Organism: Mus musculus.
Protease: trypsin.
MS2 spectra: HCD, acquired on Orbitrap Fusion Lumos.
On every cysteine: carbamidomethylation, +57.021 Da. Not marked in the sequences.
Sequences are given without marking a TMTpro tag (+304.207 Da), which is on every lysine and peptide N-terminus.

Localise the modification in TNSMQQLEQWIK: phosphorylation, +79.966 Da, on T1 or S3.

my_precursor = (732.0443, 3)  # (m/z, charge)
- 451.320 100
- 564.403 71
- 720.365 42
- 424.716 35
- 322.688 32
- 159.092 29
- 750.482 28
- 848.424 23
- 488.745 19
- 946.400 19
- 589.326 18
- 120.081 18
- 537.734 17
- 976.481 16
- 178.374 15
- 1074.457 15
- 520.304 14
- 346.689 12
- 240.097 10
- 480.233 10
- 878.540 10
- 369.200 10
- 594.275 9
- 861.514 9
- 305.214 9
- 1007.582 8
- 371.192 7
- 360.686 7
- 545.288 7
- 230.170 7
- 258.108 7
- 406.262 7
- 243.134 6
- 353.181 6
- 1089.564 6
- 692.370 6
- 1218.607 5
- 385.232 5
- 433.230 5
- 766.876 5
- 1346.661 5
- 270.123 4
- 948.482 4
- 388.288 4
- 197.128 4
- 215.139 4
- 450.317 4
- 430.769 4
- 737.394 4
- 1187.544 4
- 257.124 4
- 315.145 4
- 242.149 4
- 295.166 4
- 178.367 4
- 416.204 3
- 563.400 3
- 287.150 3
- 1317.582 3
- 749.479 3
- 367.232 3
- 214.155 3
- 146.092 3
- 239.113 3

The peptide is TNS(ph)MQQLEQWIK, with the modification on S3. With the modification on S3 there is a fit to b1 at 406.262 and b2 at 520.304; with it on T1 there is not.

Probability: 99%
Fragment assignments: 451.320: y1, 564.403: y2, 750.482: y3, 878.540: y4, 1007.582: y5, 406.262: b1, 520.304: b2, 946.400: b5, 1074.457: b6, 1187.544: b7, 367.232: y3-NH3++, 861.514: y4-NH3, 589.326: b3-H3PO4, 720.365: b4-H3PO4, 848.424: b5-H3PO4, 976.481: b6-H3PO4, 1089.564: b7-H3PO4, 1218.607: b8-H3PO4, 1346.661: b9-H3PO4, 214.155: int(QL-CO), 215.139: int(LE-CO), 240.097: int(EQ-H2O), 242.149: int(QL), 243.134: int(LE), 257.124: int(QQ), 258.108: int(EQ), 287.150: int(QW-CO), 315.145: int(QW), 353.181: int(QLE-H2O), 371.192: int(QLE), 159.092: imm(W), 305.214: intact tag